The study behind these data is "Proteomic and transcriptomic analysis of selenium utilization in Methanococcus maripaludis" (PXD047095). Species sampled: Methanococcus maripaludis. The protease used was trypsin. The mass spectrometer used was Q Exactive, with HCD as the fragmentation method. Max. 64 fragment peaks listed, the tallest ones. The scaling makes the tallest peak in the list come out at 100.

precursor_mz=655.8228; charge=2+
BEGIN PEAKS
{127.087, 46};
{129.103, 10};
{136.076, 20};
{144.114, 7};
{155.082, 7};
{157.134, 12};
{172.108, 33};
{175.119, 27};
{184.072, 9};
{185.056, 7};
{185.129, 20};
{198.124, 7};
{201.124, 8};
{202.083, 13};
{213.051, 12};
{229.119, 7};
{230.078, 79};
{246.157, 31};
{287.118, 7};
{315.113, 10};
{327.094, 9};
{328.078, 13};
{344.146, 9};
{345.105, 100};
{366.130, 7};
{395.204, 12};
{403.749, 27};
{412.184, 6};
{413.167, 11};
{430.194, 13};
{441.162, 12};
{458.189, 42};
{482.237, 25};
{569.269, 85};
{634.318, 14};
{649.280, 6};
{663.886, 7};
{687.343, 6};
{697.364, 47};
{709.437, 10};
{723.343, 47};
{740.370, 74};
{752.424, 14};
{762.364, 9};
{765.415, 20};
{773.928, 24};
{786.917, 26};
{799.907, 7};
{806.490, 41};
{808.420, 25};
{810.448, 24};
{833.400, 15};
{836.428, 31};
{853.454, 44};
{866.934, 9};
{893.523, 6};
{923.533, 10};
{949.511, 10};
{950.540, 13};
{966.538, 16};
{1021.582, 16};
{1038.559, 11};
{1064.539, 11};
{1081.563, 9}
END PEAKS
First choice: NDDLIK(+43.01)SSGYR, probability 90%
Molecular formula: C54H87N17O21; Theoretical neutral mass: 1309.6262 Da; Mass error: +3.7 ppm; Matched intensity: 54%; Neutral mass: 1309.631 Da; Residues whose order the peaks leave open: N1-D2, G9-Y10
Assigned peaks: y1 +R = 175.119 | y3 +GY = 395.204 | y4 +S = 482.237 | y5 +S = 569.269 | y6 +K(+43.01) = 740.370 | y7 +I = 853.454 | y8 +L = 966.538 | y9 +D = 1081.563 | b2 +ND = 230.078 | b3 +D = 345.105 | b4 +L = 458.189 | y6-NH3 = 723.343 | y7-NH3 = 836.428 | y8-NH3 = 949.511 | y9-NH3 = 1064.539 | b2-NH3 = 213.051 | b3-H2O = 327.094 | b3-NH3 = 328.078 | b4-NH3 = 441.162 | a2 = 202.083 | a4 = 430.194 | DL-CO internal = 201.124 | DL internal = 229.119 | DDL internal = 344.146 | imm(Y) = 136.076